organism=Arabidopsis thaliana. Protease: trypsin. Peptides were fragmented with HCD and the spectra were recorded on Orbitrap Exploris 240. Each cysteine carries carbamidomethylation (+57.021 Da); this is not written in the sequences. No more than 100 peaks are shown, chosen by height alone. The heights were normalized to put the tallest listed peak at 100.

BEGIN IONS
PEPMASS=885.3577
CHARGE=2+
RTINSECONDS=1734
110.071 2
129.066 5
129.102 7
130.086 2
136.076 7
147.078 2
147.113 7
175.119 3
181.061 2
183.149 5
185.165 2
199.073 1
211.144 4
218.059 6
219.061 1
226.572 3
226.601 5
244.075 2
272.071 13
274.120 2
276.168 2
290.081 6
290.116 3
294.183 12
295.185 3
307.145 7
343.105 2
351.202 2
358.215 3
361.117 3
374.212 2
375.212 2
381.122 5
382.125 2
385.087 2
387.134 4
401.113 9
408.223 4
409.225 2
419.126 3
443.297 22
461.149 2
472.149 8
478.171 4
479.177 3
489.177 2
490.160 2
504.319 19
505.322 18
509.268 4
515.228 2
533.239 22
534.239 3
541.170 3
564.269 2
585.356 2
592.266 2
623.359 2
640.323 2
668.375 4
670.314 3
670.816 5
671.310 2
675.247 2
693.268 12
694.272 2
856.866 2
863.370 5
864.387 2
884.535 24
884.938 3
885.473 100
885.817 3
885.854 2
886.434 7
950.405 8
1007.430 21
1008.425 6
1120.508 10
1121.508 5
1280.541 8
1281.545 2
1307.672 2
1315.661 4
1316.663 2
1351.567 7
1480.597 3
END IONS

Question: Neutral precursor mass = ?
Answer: Multiplying (m/z − 1.00728) by 2 gives a neutral mass of 1768.701 Da.

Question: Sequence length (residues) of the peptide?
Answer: The peptide has 15 residues.

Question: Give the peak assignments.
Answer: 147.113 (y1 +K), 307.145 (y2 +C), 533.239 (y4 +PE), 693.268 (y5 +C), 863.370 (y7 +GI), 950.405 (y8 +S), 1007.430 (y9 +G), 1120.508 (y10 +L), 1280.541 (y11 +C), 1351.567 (y12 +A), 290.081 (b2 +EC), 419.126 (b3 +E), 490.160 (b4 +A), 129.102 (y1-H2O), 130.086 (y1-NH3), 290.116 (y2-NH3), 515.228 (y4-H2O), 675.247 (y5-H2O), 272.071 (b2-H2O), 401.113 (b3-H2O), 472.149 (b4-H2O), 274.120 (int CL), 343.105 (int CEA-H2O), 361.117 (int CEA), 387.134 (int CPE), 534.239 (y4 13C), 694.272 (y5 13C), 1008.425 (y9 13C), 1121.508 (y10 13C), 1281.545 (y11 13C)

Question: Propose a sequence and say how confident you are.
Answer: ECEACLGSGICPECK
Estimated confidence: very high

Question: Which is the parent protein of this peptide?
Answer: AT3G45050 protein (At3g45050, B9DG54), residues 85 to 99 (not unique: other genes encoding it, 1).

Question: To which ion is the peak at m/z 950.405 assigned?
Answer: The ion at m/z 950.405 is y8, corresponding to the last 8 residues (SGICPECK), charge 1+.

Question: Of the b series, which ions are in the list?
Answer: b2, b3 and b4.

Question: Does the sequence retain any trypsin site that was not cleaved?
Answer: Zero.